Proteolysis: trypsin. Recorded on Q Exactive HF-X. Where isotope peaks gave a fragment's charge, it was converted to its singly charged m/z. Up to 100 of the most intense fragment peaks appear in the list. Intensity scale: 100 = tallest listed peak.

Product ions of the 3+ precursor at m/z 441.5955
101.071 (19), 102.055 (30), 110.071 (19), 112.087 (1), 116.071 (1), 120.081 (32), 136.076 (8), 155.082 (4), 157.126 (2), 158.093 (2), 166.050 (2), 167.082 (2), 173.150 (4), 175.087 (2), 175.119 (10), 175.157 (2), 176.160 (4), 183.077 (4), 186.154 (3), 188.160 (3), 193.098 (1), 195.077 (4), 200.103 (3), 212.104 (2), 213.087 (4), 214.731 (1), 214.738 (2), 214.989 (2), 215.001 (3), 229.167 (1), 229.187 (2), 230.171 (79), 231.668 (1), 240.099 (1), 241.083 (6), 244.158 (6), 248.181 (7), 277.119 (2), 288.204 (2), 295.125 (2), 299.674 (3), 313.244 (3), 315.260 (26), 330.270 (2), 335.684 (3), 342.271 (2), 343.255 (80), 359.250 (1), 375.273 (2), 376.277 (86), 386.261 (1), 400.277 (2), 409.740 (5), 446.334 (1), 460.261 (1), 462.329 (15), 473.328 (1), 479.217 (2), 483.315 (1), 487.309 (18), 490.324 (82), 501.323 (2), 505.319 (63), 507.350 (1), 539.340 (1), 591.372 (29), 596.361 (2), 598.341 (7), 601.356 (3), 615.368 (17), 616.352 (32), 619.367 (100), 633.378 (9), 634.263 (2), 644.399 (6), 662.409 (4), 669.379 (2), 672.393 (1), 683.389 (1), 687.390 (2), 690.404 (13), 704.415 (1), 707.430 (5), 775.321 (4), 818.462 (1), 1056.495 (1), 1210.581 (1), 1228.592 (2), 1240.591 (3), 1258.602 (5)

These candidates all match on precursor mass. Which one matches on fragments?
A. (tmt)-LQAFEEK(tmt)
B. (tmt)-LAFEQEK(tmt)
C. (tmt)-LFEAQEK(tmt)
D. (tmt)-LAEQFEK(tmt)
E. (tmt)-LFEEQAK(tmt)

C.

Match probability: 99%
Identified fragments: 101.071 -> imm Q | 102.055 -> imm E | 120.081 -> imm F | 200.103 -> int AQ | 230.171 -> intact tag | 244.158 -> y2-H2O++ | 277.119 -> int FE | 315.260 -> a1 | 343.255 -> b1 | 359.250 -> y1-NH3 | 376.277 -> y1 | 462.329 -> a2 | 487.309 -> y2-H2O | 490.324 -> b2 | 505.319 -> y2 | 591.372 -> a3 | 601.356 -> b3-H2O | 615.368 -> y3-H2O | 616.352 -> y3-NH3 | 619.367 -> b3 | 633.378 -> y3 | 662.409 -> a4 | 672.393 -> b4-H2O | 687.390 -> y4-NH3 | 690.404 -> b4 | 704.415 -> y4 | 818.462 -> b5